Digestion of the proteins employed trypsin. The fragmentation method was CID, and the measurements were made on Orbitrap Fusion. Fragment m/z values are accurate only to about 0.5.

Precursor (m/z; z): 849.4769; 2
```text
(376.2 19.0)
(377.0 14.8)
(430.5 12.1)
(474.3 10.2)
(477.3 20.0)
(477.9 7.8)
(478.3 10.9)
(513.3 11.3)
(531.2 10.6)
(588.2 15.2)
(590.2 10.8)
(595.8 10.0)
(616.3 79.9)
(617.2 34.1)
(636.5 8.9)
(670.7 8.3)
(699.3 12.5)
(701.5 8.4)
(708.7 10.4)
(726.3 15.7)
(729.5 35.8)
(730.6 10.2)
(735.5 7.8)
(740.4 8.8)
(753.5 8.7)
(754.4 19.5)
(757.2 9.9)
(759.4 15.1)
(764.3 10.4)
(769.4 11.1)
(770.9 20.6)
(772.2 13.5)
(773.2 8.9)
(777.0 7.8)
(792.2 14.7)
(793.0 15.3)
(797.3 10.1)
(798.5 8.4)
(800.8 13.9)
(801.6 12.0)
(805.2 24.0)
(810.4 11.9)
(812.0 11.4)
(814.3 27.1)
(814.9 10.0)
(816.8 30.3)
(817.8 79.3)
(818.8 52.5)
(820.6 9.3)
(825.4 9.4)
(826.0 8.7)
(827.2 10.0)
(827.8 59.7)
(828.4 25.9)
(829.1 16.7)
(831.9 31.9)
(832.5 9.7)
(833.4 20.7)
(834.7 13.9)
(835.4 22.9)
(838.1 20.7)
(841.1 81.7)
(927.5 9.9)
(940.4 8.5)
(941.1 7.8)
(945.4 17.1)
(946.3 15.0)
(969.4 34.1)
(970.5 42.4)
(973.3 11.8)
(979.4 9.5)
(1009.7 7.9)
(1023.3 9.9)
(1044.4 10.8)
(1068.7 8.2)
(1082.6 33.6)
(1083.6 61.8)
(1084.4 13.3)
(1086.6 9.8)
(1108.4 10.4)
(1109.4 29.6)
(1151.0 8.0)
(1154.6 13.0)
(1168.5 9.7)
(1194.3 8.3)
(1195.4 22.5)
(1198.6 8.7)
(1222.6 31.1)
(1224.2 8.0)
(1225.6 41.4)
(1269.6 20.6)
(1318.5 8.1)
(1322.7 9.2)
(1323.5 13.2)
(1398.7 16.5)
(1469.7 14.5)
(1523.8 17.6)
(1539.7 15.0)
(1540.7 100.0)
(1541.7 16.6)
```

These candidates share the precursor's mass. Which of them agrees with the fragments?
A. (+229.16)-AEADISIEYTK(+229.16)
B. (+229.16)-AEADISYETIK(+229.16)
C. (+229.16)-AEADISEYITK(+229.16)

Answer: C
Matched b and y ion counts: 11 for A, 12 for B and 14 for C.

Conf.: high
Marked peaks: 376.2: y1; 477.3: y2; 753.5: y4; 969.4: y6; 1082.6: y7; 616.3: b4; 729.5: b5; 945.4: b7; 1108.4: b8; 1322.7: b10; 735.5: y4-H2O; 927.5: b7-H2O; 588.2: a4; 617.2: b4 M+1; 730.6: b5 M+1